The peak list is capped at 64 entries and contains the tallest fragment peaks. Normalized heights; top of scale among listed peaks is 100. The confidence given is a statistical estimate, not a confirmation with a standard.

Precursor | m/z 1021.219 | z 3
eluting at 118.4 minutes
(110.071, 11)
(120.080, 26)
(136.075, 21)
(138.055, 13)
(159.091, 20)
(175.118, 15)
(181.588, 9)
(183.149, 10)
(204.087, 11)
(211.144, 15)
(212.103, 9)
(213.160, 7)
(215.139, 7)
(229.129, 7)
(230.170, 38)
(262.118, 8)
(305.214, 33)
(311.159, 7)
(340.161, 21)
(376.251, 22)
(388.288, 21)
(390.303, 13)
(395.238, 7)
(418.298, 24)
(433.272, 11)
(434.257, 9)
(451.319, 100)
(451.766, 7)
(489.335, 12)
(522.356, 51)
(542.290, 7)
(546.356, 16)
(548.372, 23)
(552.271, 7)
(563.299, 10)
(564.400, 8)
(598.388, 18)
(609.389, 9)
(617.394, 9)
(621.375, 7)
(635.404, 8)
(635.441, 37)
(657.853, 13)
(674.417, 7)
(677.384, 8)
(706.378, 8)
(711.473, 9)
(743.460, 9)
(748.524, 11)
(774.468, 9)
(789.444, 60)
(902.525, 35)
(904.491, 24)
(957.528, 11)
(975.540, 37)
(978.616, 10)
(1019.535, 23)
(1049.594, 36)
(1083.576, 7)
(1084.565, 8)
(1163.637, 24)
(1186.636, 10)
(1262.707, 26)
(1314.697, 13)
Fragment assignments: 451.319 = y1, 789.444 = b6, 522.356 = y2, 635.441 = y3, 1049.594 = b8, 902.525 = b7, 305.214 = whole tag, 1262.707 = b10, 120.080 = immonium F, 1163.637 = b9, 376.251 = b1, 136.075 = immonium Y, 546.356 = b3, 489.335 = b2, 748.524 = y4, 978.616 = y6, 617.394 = b4, 262.118 = FN internal, 215.139 = TI internal, 674.417 = b5
Top candidate: [TMTpro]-ALGAGDLFNVNDNSEYVETIIAK[TMTpro]
How sure: 99%
Chemical formula: C124[13C]14H219N29[15N]4O44; Explained intensity: 49%; Cleavages seen: 15 of 22; Protein match: 26S proteasome non-ATPase regulatory subunit 1 (Psmd1, Q3TXS7); Position in protein: 81-103; Taxon: Mus musculus; Measured neutral mass: 3060.635 Da; Order not fixed by the main ion series: N11-V17, E18-T19

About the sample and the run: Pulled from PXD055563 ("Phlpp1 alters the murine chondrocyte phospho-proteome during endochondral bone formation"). The biological source of the sample is Mus musculus. The sample: material: chondrocytes; extract: total protein (unenriched); fraction: 04. Digestion was done with trypsin. Data acquired on Orbitrap Fusion Lumos.